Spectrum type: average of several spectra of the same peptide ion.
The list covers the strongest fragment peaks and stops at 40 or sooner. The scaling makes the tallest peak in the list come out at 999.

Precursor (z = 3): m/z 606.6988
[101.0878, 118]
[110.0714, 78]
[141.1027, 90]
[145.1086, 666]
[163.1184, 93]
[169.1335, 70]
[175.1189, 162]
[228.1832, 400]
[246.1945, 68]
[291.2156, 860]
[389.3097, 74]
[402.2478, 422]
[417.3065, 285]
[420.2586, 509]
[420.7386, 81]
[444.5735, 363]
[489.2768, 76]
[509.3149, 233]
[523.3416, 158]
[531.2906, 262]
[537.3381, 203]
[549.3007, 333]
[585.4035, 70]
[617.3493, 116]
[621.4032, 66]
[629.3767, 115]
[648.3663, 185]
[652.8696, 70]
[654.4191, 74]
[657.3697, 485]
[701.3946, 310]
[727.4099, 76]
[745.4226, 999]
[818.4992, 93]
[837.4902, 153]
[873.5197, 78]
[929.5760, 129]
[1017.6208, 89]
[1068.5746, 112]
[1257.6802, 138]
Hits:
1) (+144.10)-K(+144.10)PASEK(+144.10)PVEEK(+144.10), probability 99%
Elemental formula: C70[13C]12H140N18[15N]4O23 | Intensity explained: 71% | Cleavages seen: 9 of 10 | Source protein: Histone H2B.11 (At5g59910, P40283) | Protein's organism: Arabidopsis thaliana | Residues the ladder does not order: S4-E5
Labelled peaks: 145.1086 = cleaved tag, 291.2156 = y1, 389.3097 = a1, 402.2478 = y2-H2O, 417.3065 = b1, 420.2586 = y2, 489.2768 = internal SEK(+144.10), 509.3149 = y6^2, 531.2906 = y3-H2O, 537.3381 = b6^2, 549.3007 = y3, 617.3493 = y8^2, 648.3663 = y4, 652.8696 = y9^2, 654.4191 = b4-H2O, 657.3697 = internal PASEK(+144.10), 701.3946 = y10^2, 727.4099 = y5-H2O, 745.4226 = y5, 1017.6208 = y6

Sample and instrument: This one is from Arabidopsis thaliana. The fragments were produced by HCD.